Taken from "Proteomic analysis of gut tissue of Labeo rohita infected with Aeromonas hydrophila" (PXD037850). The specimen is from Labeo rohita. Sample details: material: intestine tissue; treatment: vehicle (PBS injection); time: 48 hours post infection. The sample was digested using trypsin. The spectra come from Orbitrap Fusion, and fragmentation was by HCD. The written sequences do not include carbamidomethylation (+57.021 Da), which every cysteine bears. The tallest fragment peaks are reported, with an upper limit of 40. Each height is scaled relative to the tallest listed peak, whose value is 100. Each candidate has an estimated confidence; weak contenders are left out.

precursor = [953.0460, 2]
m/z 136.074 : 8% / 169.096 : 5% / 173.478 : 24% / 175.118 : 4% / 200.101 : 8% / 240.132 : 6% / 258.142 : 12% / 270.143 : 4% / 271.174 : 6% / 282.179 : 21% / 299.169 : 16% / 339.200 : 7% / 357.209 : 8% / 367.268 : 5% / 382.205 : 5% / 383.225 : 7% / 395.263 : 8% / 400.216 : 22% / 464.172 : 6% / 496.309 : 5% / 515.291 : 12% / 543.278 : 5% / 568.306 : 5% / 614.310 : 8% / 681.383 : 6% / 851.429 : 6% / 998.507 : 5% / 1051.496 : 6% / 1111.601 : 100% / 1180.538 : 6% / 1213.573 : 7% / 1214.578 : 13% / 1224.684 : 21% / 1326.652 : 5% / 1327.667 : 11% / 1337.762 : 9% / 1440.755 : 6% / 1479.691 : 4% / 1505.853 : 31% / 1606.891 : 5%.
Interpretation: [+43.0058]-VGVTPALLPSVEALPVGSR, weak, 40%; else anything else, weak, 60%
Identified fragments:
m/z 136.074 : 8% [?] / 169.096 : 5% [internal PA] / 173.478 : 24% [?] / 175.118 : 4% [y1] / 200.101 : 8% [b2] / 240.132 : 6% [internal GVT-18] / 258.142 : 12% [internal GVT] / 270.143 : 4% [internal TPA] / 271.174 : 6% [a3] / 282.179 : 21% [internal PAL] / 299.169 : 16% [b3] / 339.200 : 7% [?] / 357.209 : 8% [?] / 367.268 : 5% [?] / 382.205 : 5% [b4-18] / 383.225 : 7% [internal TPAL] / 395.263 : 8% [internal PALL] / 400.216 : 22% [b4] / 464.172 : 6% [?] / 496.309 : 5% [?] / 515.291 : 12% [y5] / 543.278 : 5% [?] / 568.306 : 5% [b6] / 614.310 : 8% [?] / 681.383 : 6% [b7] / 851.429 : 6% [?] / 998.507 : 5% [?] / 1051.496 : 6% [?] / 1111.601 : 100% [y11] / 1180.538 : 6% [?] / 1213.573 : 7% [?] / 1214.578 : 13% [?] / 1224.684 : 21% [y12] / 1326.652 : 5% [?] / 1327.667 : 11% [?] / 1337.762 : 9% [y13] / 1440.755 : 6% [?] / 1479.691 : 4% [?] / 1505.853 : 31% [y15] / 1606.891 : 5% [y16].